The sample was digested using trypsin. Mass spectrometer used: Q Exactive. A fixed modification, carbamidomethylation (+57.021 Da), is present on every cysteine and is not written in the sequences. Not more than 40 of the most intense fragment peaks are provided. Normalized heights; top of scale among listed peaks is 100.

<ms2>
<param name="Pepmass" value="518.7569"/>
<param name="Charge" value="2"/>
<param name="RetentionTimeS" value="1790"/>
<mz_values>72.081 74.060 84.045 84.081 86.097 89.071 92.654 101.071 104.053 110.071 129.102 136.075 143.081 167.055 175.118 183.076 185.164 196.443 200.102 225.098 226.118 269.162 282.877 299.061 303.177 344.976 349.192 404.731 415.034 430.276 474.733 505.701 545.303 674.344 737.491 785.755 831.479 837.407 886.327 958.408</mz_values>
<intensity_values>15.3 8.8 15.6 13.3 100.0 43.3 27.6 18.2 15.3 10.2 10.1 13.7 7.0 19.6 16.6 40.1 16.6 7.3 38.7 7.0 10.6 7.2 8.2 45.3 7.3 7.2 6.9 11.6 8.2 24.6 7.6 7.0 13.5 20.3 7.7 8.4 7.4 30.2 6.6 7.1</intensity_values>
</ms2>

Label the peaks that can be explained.
175.118 -> y1; 430.276 -> y4; 545.303 -> y5; 674.344 -> y6; 837.407 -> y7; 200.102 -> b2; 183.076 -> b2-NH3; 143.081 -> internal AA; 84.045 -> immonium E-H2O; 86.097 -> immonium L/I; 101.071 -> immonium Q; 136.075 -> immonium Y

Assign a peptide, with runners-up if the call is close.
{"AQYEDIAAR": 0.99}

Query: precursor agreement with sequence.
The m/z calculates to 518.7565, so the error is +0.7 ppm.